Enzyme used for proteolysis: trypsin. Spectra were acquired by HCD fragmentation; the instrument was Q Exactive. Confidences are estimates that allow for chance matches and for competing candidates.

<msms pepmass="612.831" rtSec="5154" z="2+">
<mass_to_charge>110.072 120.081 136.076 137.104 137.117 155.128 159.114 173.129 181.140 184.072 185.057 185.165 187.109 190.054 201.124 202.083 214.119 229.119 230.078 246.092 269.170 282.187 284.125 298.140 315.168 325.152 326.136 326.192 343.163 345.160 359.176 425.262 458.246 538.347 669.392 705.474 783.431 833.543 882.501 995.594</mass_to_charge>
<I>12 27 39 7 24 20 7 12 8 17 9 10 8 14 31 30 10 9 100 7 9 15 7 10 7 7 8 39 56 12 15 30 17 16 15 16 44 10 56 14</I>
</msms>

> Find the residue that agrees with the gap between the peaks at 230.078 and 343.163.
Gap 113.085: leucine or isoleucine (L/I), residue mass 113.084.

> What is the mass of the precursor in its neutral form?
From (m/z − 1.00728) × 2 we get 1223.647 Da.

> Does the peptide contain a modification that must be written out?
Yes, the peptide is modified: a heavy SILAC label on K11.

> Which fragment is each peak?
155.128 is y1 +K(+8.01); 269.170 is y2 +N; 326.192 is y3 +G; 425.262 is y4 +V; 538.347 is y5 +L; 669.392 is y6 +M; 783.431 is y7 +N; 882.501 is y8 +V; 995.594 is y9 +I; 230.078 is b2 +ND; 343.163 is b3 +I; 137.117 is y1-H2O; 325.152 is b3-H2O; 326.136 is b3-NH3; 202.083 is a2; 315.168 is a3; 201.124 is internal-DI-CO; 214.119 is internal-VN; 229.119 is internal-DI; 246.092 is internal-NM; 345.160 is internal-VNM; 359.176 is internal-NML; 458.246 is internal-IVNM

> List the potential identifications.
{"NDIVNMLVGNK(+8.01)": "99%"}

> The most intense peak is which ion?
At m/z 230.078 the ion is b2, which denotes the first 2 residues (ND), charge 1+.

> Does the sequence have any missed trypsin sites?
No, none.

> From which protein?
Ras-related protein Rab-18 (RAB18, Q9NP72), residues 113 to 123.

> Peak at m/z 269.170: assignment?
That peak, m/z 269.170, is y2: the last 2 residues (NK), charge 1+.